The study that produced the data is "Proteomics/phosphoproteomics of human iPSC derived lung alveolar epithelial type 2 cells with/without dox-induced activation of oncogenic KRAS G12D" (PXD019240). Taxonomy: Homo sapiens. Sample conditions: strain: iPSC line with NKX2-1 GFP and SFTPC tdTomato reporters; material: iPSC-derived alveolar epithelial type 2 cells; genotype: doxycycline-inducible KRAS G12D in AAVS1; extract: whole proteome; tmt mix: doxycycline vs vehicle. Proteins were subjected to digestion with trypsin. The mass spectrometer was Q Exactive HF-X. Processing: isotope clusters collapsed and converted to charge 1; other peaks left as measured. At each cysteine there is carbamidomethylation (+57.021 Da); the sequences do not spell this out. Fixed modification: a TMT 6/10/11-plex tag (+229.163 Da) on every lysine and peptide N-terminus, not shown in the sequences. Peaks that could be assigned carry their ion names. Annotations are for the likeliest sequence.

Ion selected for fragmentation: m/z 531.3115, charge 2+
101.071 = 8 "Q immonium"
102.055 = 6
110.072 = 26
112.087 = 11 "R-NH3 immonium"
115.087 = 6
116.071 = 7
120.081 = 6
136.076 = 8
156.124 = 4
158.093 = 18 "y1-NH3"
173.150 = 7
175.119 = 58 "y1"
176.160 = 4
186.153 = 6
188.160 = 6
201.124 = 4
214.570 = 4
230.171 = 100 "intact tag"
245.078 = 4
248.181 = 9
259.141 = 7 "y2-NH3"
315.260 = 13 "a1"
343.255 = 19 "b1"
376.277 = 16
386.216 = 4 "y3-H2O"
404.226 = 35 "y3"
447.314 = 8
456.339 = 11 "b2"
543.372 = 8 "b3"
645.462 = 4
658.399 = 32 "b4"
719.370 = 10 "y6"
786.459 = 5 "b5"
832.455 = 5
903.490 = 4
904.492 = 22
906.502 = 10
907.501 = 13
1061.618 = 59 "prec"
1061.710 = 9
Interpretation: LLSDQTR 99%
Mods: only the fixed ones
Mass error: +0.5 ppm
Bond coverage: 6 of 6
From protein: Disks large homolog 5 (DLG5, Q8TDM6)
Residues: 233-239
Measured neutral mass: 1060.608 Da
Order taken from the database: none